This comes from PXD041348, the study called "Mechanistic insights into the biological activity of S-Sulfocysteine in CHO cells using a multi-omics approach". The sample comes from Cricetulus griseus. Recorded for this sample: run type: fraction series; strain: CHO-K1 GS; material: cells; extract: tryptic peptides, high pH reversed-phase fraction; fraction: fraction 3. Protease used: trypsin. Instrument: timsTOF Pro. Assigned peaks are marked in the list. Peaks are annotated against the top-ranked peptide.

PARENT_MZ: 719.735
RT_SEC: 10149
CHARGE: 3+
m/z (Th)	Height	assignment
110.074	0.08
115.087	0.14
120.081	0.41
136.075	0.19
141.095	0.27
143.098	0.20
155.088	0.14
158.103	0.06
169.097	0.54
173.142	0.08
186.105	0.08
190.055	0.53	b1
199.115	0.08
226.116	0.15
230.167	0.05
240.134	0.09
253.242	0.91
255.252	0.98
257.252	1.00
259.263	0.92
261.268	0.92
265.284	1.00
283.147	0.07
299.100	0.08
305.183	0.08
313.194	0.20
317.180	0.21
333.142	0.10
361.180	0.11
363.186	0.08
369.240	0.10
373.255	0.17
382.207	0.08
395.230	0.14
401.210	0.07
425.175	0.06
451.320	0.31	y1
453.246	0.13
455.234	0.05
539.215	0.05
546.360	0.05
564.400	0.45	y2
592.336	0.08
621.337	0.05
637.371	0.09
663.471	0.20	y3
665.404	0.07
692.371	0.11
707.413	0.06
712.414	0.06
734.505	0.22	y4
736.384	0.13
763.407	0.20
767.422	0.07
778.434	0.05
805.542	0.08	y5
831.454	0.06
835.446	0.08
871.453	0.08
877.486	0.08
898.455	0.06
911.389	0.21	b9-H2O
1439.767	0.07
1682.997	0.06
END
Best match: (+42.01)-M(+15.99)EGTPQGVAPAAALAAVLK(+304.21)
Chance of being right: 0.90
Elemental formula: C89[13C]7H162N22[15N]2O29S; Calculated mass: 2156.1836 Da; Cleavages seen: 6 of 18; From protein: Deoxyhypusine synthase (Dhps, G3HCV7); Measured neutral mass: 2156.183 Da